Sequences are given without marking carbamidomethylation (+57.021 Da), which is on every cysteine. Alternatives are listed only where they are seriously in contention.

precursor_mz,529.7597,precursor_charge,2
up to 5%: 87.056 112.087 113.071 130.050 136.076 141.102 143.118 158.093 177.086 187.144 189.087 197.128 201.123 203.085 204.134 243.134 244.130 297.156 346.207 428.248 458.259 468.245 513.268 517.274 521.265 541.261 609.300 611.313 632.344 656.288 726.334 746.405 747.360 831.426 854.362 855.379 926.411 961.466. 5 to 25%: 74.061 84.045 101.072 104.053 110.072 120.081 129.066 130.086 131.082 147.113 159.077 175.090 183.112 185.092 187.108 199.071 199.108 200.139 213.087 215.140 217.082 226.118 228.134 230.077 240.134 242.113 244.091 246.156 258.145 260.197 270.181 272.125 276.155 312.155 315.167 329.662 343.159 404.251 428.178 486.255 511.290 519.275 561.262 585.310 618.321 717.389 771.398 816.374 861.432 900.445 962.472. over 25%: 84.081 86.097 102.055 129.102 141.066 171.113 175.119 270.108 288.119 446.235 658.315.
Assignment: ASELPDAEAR (99%)
Calculated mass: 1057.5040 Da | Mass error: +0.8 ppm | Bonds covered: 7 of 9 | Precursor neutral mass: 1057.505 Da
Peak assignments: 84.05 -> imm E-H2O; 86.10 -> imm L/I; 102.06 -> imm E; 112.09 -> imm R-NH3; 131.08 -> a2; 141.07 -> b2-H2O; 158.09 -> y1-NH3; 159.08 -> b2; 175.12 -> y1; 246.16 -> y2; 270.11 -> b3-H2O; 272.13 -> internal-AEA; 288.12 -> b3; 329.66 -> y6++; 446.24 -> y4; 561.26 -> y5; 658.32 -> y6; 771.40 -> y7; 900.45 -> y8

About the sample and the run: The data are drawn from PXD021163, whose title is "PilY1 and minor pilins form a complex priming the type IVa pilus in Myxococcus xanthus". Source species: Myxococcus xanthus DK 1622. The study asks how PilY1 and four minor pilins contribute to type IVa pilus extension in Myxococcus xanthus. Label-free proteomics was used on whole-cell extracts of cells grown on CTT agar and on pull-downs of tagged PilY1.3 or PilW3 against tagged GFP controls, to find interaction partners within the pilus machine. Digested with trypsin. The instrument used was Q Exactive.